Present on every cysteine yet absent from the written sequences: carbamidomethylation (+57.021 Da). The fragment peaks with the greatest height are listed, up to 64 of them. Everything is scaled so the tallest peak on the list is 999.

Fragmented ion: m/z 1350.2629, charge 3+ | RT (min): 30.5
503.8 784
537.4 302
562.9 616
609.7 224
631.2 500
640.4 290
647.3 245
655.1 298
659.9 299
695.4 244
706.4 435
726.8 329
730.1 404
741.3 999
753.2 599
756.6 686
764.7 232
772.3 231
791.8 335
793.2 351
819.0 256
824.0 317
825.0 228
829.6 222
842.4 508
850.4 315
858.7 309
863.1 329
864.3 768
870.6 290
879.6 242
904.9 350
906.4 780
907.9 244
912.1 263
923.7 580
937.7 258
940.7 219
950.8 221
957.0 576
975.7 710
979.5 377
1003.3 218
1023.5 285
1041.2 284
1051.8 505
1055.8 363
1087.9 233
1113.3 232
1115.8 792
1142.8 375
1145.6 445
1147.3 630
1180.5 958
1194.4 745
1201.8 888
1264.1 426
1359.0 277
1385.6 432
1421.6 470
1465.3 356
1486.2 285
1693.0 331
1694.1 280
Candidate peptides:
- TMEVLEGESCSFECVLSHESASDPAMWTVGGKTVGSSS (confidence 40%)
Observed mass: 4047.767 Da
Peak labels: 537.4 y6, 647.3 y7-18, 726.8 y22^3, 764.7 y23^3, 979.5 y11, 1113.3 b19^2, 1693.0 b31^2

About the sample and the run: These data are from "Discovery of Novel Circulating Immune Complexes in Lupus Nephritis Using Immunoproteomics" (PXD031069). The biological material was derived from Homo sapiens. Sample details: material: pooled blood serum; clinical group: lupus nephritis; extract: Protein A/G bead immune complex capture. Enzyme: trypsin. Which instrument and fragmentation? Orbitrap Fusion and HCD. Fragment masses are of low resolution, good to about 0.5 m/z.